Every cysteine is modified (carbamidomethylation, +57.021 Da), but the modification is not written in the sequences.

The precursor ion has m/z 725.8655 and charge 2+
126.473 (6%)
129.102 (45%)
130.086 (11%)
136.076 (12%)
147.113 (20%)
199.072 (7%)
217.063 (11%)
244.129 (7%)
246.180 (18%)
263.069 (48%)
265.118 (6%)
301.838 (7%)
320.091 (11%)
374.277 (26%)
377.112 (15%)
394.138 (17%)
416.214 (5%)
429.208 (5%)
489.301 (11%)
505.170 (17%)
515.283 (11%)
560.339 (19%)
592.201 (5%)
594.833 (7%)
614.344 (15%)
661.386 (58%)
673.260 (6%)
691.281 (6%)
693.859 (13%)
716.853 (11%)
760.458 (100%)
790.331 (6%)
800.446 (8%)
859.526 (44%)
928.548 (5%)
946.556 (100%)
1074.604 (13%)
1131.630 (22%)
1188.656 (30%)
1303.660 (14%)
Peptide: M[+15.9949]DGGQSVVTADKVK, probability 99%
Formula: C59H103N17O23S; Matched intensity: 88%; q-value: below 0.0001; Protein match: Transcription initiation factor IIA subunit 2 (SMACR_04761, A0A8S9A8S0); Taxon: Sordaria macrospora; Order not shown by the fragments: none
Fragment ions:
126.473 (6%) <n/a>
129.102 (45%) <y1-H2O>
130.086 (11%) <y1-NH3>
136.076 (12%) <n/a>
147.113 (20%) <y1>
199.072 (7%) <b2-CH4SO>
217.063 (11%) <n/a>
244.129 (7%) <internal DK>
246.180 (18%) <y2>
263.069 (48%) <b2>
265.118 (6%) <n/a>
301.838 (7%) <n/a>
320.091 (11%) <b3>
374.277 (26%) <y3>
377.112 (15%) <b4>
394.138 (17%) <n/a>
416.214 (5%) <internal TADK>
429.208 (5%) <n/a>
489.301 (11%) <y4>
505.170 (17%) <b5>
515.283 (11%) <n/a>
560.339 (19%) <y5>
592.201 (5%) <b6>
594.833 (7%) <y12²⁺>
614.344 (15%) <n/a>
661.386 (58%) <y6>
673.260 (6%) <b7-H2O>
691.281 (6%) <b7>
693.859 (13%) <prec-CH4SO²⁺>
716.853 (11%) <prec-H2O²⁺>
760.458 (100%) <y7>
790.331 (6%) <b8>
800.446 (8%) <n/a>
859.526 (44%) <y8>
928.548 (5%) <y9-H2O>
946.556 (100%) <y9>
1074.604 (13%) <y10>
1131.630 (22%) <y11>
1188.656 (30%) <y12>
1303.660 (14%) <y13>

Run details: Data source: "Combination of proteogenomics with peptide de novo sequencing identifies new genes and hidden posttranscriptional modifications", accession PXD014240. The sample under study is from Sordaria macrospora. Recorded for this sample: strain: R19027 (wild type); genotype: wild type; genome: PRJNA391581; material: mycelium; time: 7 days; medium: BMM liquid medium; method: trypsin digestion, pH 8. Protein digestion was performed with trypsin.